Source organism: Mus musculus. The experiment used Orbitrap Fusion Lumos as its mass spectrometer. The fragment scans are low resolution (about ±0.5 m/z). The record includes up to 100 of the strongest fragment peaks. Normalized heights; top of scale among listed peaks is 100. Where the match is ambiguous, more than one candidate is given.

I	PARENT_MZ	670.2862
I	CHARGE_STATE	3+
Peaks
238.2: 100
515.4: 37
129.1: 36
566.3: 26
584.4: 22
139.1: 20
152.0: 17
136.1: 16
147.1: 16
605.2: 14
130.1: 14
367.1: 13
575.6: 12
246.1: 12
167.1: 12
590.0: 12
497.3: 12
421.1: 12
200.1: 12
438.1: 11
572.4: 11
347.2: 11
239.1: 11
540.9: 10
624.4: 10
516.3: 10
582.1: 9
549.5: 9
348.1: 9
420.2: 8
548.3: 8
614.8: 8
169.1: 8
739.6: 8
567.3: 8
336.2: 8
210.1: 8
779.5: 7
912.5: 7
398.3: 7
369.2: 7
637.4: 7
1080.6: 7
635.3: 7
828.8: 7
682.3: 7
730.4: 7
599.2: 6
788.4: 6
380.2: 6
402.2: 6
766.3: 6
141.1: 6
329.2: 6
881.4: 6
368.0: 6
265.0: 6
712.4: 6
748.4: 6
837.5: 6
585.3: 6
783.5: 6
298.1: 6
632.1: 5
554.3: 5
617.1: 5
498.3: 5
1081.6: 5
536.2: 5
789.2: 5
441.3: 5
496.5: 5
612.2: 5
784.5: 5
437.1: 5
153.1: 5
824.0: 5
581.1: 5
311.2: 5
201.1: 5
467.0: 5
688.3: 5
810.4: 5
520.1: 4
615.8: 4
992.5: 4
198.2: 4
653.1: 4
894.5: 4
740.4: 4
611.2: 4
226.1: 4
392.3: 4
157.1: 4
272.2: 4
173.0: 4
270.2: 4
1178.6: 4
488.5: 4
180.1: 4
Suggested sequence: S(+79.97)PAEAKS(+79.97)PAEAKS(+79.97)PATVK
Match confidence: very high, 99%
Close rivals: nothing close
Modified residues: phosphorylation on S1, phosphorylation on S7 and phosphorylation on S13; Formula: C76H132N21O36P3; Error: +0.5 ppm; Intensity explained: 47%; Cleavages seen: 12 of 17; Precursor neutral mass: 2007.837 Da; Order not fixed by the main ion series: E4-A5, K6-S7, P8-E10, P14-A15
Ion assignments:
  129.1 y1-H2O
  147.1 y1
  167.1 b2-H3PO4
  238.2 b3-H3PO4
  246.1 y2
  265.0 b2
  336.2 b3
  347.2 y3
  367.1 b4-H3PO4 or b7-H3PO4++
  438.1 b5-H3PO4
  497.3 y5-H2O or y9-NH3++
  515.4 y5
  516.3 y5 isotope
  536.2 b5
  566.3 b6-H3PO4
  567.3 b6-H3PO4 isotope
  584.4 y6-H3PO4
  585.3 y6-H3PO4 isotope
  590.0 y11++
  614.8 y17+++
  624.4 y12-H3PO4++
  682.3 y6
  712.4 y7-H3PO4
  783.5 y8-H3PO4
  810.4 y7
  837.5 y15++
  881.4 y8
  1080.6 y11-H3PO4
  1178.6 y11